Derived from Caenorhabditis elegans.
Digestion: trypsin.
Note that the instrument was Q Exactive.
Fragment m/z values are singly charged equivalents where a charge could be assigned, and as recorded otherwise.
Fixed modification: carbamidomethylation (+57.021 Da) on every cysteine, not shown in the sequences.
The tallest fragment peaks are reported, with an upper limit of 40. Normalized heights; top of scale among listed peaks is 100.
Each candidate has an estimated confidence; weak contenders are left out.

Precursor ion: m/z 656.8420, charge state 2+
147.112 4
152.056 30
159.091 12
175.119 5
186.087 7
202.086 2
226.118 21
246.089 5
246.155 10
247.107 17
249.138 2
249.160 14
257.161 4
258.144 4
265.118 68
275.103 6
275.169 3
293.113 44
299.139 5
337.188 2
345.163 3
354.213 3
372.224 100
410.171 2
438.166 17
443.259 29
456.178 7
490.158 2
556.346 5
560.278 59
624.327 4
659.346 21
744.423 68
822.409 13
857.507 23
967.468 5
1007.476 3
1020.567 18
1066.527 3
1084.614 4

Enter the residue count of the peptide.
11 amino acid residues.

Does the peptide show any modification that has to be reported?
None.

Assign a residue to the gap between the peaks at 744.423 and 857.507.
The observed gap, 113.084, agrees with the residue mass of leucine or isoleucine (L/I), 113.084.

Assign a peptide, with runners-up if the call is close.
EYYLSTLAPQK
Estimated confidence: very high
Close rivals: none close

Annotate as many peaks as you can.
y1 +K 147.112, y2 +Q 275.169, y3 +P 372.224, y4 +A 443.259, y5 +L 556.346, y7 +ST 744.423, y8 +L 857.507, y9 +Y 1020.567, b2 +EY 293.113, b3 +Y 456.178, y2-H2O 257.161, y2-NH3 258.144, y3-H2O 354.213, b2-H2O 275.103, b3-H2O 438.166, a2 265.118, internal PQ 226.118

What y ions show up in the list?
y1, y2, y3, y4, y5, y7, y8 and y9.

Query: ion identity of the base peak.
m/z 372.224, ion y3, the last 3 residues (PQK), charge 1+.

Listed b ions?
b2 and b3.

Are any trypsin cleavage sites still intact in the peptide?
No site was missed.